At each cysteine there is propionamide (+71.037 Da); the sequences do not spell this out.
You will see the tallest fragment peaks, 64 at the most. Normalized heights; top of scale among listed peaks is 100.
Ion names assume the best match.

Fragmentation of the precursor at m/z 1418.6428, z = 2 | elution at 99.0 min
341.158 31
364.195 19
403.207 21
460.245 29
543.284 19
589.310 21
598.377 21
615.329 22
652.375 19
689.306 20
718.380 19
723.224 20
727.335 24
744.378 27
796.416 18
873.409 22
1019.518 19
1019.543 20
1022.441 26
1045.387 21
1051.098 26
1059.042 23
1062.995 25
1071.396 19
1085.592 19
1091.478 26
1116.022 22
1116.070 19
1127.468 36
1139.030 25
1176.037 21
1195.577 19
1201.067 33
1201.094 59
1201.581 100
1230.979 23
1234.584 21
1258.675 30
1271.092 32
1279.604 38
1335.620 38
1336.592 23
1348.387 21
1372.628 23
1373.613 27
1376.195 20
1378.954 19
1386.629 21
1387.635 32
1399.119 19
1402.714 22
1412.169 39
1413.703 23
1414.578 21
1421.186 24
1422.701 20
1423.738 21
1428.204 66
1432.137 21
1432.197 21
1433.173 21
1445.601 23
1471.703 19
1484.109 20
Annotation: 744.378 = y6 | 873.409 = y7 +E | 1085.592 = y9 +LV | 1423.738 = y13-17 | 1336.592 = y24-17^2+
Best match: M(ox)CDPGMTAFEPEALGNLVEGLDFHR - 30% / MCDPGM(ox)TAFEPEALGNLVEGLDFHR - 25%
Precursor neutral mass: 2835.271 Da

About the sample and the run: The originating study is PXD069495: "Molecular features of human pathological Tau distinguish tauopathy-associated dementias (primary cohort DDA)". This sample is of Homo sapiens origin. Sample details: material: cerebral cortex; clinical group: chronic traumatic encephalopathy; extract: sarkosyl-insoluble fraction. Peptides were generated by digestion with trypsin. Mass spectrometer used: timsTOF Pro.